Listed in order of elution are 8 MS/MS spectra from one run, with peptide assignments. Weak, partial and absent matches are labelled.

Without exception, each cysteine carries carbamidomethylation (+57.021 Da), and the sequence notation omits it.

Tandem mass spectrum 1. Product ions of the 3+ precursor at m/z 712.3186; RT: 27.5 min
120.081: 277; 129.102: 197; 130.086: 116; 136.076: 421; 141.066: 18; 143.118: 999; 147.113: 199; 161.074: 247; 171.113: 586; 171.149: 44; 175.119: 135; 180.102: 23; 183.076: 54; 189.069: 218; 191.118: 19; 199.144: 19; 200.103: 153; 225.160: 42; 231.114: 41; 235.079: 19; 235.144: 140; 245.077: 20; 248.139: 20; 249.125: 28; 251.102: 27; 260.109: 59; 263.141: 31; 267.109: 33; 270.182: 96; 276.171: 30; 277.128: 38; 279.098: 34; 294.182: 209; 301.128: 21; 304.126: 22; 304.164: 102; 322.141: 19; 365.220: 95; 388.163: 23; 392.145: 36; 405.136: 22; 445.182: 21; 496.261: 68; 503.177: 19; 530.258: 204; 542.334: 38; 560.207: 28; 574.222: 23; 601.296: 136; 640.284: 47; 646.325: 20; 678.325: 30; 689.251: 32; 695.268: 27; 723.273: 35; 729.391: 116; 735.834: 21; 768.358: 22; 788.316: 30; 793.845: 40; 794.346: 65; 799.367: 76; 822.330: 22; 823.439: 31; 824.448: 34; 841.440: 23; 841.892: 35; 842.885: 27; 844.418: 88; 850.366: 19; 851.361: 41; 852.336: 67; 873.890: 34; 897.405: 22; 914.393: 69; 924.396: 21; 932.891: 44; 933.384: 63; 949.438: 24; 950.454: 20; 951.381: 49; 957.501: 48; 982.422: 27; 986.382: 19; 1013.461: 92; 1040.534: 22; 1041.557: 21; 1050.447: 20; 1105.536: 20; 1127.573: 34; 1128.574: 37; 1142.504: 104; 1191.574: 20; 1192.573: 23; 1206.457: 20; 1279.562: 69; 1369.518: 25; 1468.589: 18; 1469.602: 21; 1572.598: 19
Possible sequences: {"AVVYDGSYHEVDSSEMAFK isolated at M+1": "99%"}
Peaks accounted for:
143.118,a2
171.113,b2
136.076,imm Y
120.081,imm F
294.182,y2
530.258,b5-H2O
147.113,y1
129.102,y1-H2O
235.144,internal VY-CO
130.086,y1-NH3
1142.504,y10
270.182,b3
365.220,y3
1013.461,y9
799.367,y7
1279.562,y11
914.393,y8
496.261,y4
794.346,y14++ 13C
640.284,y11++
932.891,y16++
171.149,internal VV-CO
851.361,y15++
793.845,y14++
279.098,internal YD
267.109,internal HE
263.141,internal VY
276.171,y2-H2O
982.422,y17++
251.102,internal SY
388.163,internal SYH
301.128,internal YH
445.182,internal GSYH
199.144,internal VV

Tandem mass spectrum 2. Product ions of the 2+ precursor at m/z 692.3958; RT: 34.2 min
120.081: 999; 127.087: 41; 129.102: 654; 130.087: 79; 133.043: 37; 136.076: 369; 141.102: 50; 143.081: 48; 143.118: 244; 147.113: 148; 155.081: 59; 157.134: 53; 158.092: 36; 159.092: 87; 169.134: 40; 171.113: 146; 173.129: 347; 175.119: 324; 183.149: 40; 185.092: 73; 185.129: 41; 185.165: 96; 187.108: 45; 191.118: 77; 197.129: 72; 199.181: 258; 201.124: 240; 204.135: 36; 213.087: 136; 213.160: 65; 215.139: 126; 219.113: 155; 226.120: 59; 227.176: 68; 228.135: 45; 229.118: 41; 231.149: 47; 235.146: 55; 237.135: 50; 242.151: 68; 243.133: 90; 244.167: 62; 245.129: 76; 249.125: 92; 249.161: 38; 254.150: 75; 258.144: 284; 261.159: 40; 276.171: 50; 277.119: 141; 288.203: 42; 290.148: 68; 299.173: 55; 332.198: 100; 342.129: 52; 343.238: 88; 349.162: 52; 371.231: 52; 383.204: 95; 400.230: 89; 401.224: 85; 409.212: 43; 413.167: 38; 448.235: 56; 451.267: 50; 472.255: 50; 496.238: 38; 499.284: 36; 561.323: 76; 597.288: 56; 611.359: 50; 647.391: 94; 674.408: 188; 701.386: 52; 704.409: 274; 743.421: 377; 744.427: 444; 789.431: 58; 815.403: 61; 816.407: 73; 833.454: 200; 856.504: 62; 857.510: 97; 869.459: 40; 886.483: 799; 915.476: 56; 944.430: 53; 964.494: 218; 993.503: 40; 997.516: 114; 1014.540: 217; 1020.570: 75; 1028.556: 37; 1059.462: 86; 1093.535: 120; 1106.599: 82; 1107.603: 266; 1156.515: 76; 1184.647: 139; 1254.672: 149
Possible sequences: {"KFSYLPFVPQR isolated at M+2": "45%"}
Peaks accounted for:
120.081,imm F
744.427,y6 13C
743.421,y6
136.076,imm Y
175.119,y1
1107.603,y9 13C
857.510,y7 13C
383.204,y3-NH3
400.230,y3
1106.599,y9
856.504,y7
276.171,b2
472.255,internal FVPQ
158.092,y1-NH3

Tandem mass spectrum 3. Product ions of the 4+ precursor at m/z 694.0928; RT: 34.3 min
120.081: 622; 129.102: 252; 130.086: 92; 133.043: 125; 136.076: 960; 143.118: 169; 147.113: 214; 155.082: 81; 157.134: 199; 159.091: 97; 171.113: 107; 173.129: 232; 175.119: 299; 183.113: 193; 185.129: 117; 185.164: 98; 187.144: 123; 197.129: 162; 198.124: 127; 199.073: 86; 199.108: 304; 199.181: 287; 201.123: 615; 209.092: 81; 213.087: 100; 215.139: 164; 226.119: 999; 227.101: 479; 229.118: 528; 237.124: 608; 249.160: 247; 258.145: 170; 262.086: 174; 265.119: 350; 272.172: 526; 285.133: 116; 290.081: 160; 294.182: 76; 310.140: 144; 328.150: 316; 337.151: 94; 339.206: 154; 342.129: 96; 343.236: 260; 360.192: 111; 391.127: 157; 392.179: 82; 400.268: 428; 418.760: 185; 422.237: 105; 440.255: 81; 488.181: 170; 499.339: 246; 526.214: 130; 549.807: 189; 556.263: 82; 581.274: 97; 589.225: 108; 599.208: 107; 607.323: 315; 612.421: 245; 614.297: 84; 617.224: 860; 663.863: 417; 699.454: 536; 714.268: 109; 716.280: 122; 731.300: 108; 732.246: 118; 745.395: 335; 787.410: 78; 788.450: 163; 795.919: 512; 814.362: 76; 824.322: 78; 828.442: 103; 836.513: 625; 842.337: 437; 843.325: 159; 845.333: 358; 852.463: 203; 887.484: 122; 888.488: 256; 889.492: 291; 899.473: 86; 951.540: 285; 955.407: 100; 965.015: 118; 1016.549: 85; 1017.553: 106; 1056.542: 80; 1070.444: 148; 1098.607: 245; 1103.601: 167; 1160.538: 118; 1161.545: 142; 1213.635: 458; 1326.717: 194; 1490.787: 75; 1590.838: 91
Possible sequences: {"IDPETCEPQITYIDFDHSLVKPR": "99%"}
Peaks accounted for:
226.119,internal PQ
136.076,imm Y
617.224,internal PETCE
836.513,y7
120.081,imm F
201.123,a2
237.124,internal TY-CO
699.454,y6
229.118,b2
272.172,y2
795.919,y13++
227.101,internal PE
1213.635,y10
400.268,y3
663.863,y11++
845.333,b7
265.119,internal TY
745.395,y12++
328.150,internal PET
607.323,y10++
199.108,internal PE-CO
175.119,y1
951.540,y8
499.339,y4
612.421,y5
1098.607,y9
852.463,y14++
1326.717,y11
549.807,y9++
418.760,y7++
262.086,internal TC
488.181,internal PETC
215.139,internal IT
197.129,internal IT-H2O
290.081,internal CE
391.127,internal ETC
339.206,internal PQI
1070.444,b9
310.140,internal PET-H2O
198.124,internal PQ-CO
133.043,imm C(cam)
187.144,internal IT-CO
965.015,y16++
213.087,internal DP
342.129,internal DPE
1590.838,y13
556.263,b5
392.179,internal YID
209.092,internal PE-H2O
787.410,y13-NH3++

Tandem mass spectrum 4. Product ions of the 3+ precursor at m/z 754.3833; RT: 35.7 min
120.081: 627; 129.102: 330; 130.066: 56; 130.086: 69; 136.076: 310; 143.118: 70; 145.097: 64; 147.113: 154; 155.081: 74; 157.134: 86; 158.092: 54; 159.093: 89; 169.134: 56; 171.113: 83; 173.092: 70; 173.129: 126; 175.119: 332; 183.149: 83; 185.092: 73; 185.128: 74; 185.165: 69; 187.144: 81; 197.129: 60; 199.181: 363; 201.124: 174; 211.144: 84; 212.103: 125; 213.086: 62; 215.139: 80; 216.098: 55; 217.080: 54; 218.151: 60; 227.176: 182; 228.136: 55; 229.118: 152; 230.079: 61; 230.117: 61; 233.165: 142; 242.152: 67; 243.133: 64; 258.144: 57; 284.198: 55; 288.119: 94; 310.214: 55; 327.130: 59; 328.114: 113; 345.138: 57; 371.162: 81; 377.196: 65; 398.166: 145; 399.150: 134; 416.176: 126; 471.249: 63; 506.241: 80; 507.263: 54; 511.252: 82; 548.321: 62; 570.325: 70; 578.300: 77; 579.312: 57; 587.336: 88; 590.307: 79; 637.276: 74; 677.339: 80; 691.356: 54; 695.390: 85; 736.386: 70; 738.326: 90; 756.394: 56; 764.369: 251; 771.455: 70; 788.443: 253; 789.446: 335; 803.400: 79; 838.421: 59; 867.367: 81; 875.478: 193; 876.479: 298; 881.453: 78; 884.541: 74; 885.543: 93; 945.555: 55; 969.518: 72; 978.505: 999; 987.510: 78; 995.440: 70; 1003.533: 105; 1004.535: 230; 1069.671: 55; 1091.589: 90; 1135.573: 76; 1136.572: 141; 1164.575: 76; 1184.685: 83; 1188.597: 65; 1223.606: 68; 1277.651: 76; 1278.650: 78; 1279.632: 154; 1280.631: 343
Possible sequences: {"VEIEVEGNKVTDAISSGTAWR": "90%"}
Peaks accounted for:
175.119,y1
764.369,y7
201.124,a2
229.118,b2
159.093,imm W
677.339,y6
590.307,y5
1164.575,y11
471.249,b4
258.144,y4-H2O++
158.092,y1-NH3

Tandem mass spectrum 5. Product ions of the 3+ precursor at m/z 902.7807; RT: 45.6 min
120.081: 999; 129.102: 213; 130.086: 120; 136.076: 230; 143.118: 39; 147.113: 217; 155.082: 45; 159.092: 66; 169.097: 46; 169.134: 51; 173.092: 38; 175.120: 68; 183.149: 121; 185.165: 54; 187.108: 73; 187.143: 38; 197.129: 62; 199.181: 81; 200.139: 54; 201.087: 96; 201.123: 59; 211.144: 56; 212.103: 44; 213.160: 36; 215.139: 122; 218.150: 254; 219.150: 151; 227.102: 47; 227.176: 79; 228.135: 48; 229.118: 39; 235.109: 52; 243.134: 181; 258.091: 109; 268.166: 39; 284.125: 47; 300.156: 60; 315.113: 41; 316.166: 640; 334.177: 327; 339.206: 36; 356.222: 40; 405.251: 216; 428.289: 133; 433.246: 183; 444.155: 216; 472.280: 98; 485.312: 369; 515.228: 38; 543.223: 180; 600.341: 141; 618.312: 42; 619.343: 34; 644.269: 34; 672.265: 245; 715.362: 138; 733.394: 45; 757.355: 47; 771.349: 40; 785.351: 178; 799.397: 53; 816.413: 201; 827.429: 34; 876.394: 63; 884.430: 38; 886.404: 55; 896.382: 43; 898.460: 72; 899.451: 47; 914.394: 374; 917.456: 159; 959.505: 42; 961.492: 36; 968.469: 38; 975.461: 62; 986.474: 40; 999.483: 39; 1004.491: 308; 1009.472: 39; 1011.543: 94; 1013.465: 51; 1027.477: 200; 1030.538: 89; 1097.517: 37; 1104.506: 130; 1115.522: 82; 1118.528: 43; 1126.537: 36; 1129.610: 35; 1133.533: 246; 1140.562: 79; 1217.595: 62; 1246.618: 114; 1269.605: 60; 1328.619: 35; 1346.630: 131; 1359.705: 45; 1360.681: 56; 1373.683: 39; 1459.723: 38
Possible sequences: {"VSFVPCGEVELELLESTTDDGPIAK isolated at M+1": "99%"}
Peaks accounted for:
120.081,imm F
316.166,b3-H2O
485.312,y5
334.177,b3
1004.491,y10
218.150,y2
1133.533,y11
672.265,internal PCGEVE
147.113,y1
405.251,a4
444.155,internal PCGE
129.102,y1-H2O
816.413,y8
433.246,b4
243.134,internal EL
543.223,internal PCGEV
917.456,y9
600.341,y6
715.362,y7
428.289,y4
1346.630,b12
1104.506,b10
215.139,internal EL-CO
183.149,internal PI-CO
130.086,y1-NH3
1246.618,y12
258.091,internal PC
1115.522,y11-H2O
199.181,internal LL-CO
227.176,internal LL
187.108,b2
876.394,b8
975.461,b9
1217.595,b11
197.129,internal VP
201.123,y2-NH3
211.144,internal PI
200.139,y2-H2O
235.109,internal SF
169.134,internal VP-CO
899.451,y9-H2O
169.097,b2-H2O
1359.705,y13
155.082,internal GP
315.113,internal PCG
356.222,internal LEL
986.474,y10-H2O
268.166,internal GPI
229.118,internal EV
1459.723,b13
339.206,internal GPIA
1328.619,b12-H2O

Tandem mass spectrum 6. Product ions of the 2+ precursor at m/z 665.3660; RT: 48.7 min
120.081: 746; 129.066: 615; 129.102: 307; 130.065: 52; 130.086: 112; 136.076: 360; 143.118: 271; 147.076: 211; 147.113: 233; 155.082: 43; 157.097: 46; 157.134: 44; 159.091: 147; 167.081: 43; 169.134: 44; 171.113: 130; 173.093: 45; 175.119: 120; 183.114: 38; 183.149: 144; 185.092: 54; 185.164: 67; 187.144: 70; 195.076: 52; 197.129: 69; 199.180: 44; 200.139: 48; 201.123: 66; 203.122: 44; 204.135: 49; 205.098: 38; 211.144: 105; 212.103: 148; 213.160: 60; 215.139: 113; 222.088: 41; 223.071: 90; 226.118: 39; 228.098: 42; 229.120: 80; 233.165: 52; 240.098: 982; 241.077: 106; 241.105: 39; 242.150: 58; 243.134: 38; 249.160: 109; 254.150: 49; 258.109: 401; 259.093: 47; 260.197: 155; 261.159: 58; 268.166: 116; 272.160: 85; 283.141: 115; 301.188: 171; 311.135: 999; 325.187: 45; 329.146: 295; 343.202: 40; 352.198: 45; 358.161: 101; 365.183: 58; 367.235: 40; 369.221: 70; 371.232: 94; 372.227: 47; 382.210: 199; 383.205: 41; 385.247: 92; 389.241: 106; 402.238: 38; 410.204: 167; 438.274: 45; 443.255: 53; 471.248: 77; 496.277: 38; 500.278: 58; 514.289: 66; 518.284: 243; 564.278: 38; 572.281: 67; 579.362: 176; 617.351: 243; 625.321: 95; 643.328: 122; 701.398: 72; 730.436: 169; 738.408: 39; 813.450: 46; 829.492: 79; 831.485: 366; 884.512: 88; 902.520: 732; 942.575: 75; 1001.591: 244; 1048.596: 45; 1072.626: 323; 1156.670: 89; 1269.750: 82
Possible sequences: {"EQAVATLVEEIK": "99%"}
Peaks accounted for:
311.135,b3-H2O
240.098,b2-H2O
902.520,y8
258.109,b2
831.485,y7
1072.626,y10
129.102,y1-H2O
329.146,b3
143.118,internal AV-CO
1001.591,y9
518.284,y4
617.351,y5
147.113,y1
730.436,y6
410.204,b4-H2O
260.197,y2
171.113,internal AV
215.139,internal TL
130.086,y1-NH3
389.241,y3
358.161,internal VEE
371.232,y3-H2O
385.247,internal VATL
884.512,y8-H2O
272.160,internal VAT
229.120,internal VE
471.248,internal LVEE
187.144,internal TL-CO
197.129,internal TL-H2O
185.164,internal LV-CO
201.123,internal VE-CO
213.160,internal LV
500.278,y4-H2O
242.150,internal AVA
443.255,y8-NH3++
254.150,internal VAT-H2O
259.093,internal EE
173.093,internal AT
155.082,internal AT-H2O
243.134,internal EI

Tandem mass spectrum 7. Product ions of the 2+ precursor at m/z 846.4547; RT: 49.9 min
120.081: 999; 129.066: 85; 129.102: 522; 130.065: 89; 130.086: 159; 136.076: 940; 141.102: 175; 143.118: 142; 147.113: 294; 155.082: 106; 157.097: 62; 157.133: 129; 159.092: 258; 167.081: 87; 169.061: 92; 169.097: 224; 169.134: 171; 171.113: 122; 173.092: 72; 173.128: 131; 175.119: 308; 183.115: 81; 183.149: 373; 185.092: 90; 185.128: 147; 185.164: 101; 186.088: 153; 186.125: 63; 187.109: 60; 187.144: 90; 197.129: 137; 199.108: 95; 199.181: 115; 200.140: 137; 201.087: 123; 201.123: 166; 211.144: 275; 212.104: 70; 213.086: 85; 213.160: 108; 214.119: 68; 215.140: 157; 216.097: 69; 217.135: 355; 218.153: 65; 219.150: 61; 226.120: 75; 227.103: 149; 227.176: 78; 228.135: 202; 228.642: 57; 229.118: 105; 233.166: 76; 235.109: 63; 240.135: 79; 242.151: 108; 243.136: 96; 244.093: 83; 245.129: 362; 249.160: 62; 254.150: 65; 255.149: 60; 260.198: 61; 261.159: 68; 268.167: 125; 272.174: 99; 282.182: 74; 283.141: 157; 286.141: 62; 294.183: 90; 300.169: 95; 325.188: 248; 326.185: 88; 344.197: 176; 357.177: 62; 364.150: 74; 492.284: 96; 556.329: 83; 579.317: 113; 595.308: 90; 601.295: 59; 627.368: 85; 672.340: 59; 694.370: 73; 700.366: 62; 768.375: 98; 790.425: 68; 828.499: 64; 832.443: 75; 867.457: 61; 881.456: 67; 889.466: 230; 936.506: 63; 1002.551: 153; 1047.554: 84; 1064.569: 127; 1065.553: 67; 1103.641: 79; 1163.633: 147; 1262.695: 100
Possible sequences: no peptide assigned

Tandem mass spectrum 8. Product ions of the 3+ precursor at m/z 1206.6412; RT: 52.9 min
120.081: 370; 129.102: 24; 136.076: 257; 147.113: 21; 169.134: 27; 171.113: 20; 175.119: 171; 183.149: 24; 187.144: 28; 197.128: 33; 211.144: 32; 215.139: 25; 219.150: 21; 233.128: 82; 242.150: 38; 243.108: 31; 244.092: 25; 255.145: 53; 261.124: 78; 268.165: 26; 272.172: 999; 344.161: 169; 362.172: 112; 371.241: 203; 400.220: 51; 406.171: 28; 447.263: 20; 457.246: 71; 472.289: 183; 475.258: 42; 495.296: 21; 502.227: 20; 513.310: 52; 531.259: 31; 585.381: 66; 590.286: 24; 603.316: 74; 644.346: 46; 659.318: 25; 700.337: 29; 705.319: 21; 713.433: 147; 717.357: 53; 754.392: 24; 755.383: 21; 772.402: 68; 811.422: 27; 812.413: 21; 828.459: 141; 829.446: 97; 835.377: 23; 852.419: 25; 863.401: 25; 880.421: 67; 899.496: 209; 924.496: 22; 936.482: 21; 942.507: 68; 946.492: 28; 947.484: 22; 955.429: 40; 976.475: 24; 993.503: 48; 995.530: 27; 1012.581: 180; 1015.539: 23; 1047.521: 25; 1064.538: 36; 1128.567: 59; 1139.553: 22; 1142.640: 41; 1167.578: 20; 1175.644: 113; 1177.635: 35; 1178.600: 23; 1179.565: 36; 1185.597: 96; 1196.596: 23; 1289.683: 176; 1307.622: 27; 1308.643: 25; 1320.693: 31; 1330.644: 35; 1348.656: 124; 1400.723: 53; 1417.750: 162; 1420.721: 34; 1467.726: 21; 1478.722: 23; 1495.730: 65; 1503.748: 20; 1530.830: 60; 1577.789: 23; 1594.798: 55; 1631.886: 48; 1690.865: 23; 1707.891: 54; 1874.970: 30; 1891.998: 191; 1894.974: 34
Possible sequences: {"LGASALMQGLADGYFVLP(ox)YTIQNYLADQITVPR isolated at M+3": "90%"}
Peaks accounted for:
272.172,y2
120.081,imm F
136.076,imm Y
899.496,y8
371.241,y3
472.289,y4
1012.581,y9
1289.683,y11
175.119,y1
1417.750,y12
713.433,y6
828.459,y7
1348.656,b14
1175.644,y10
1185.597,b13
772.402,b8
942.507,b10
1495.730,b15
1530.830,y13
1128.567,b12
1594.798,b16
1707.891,b17
255.145,y2-NH3
1400.723,y12-NH3
513.310,b6
400.220,b5
1631.886,y14
644.346,b7
242.150,b3
1330.644,b14-H2O
197.128,internal VP
243.108,internal QN
406.171,internal QNY
187.144,internal TI-CO
995.530,b11-H2O
169.134,internal VP-CO
811.422,b9-H2O
244.092,internal DQ
215.139,internal TI
754.392,b8-H2O
1690.865,b17-NH3
924.496,b10-H2O
755.383,b8-NH3
1467.726,a15
495.296,b6-H2O
171.113,b2
1167.578,b13-H2O

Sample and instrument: Protein cleavage by trypsin. Peptides were fragmented with HCD and the spectra were recorded on Q Exactive HF.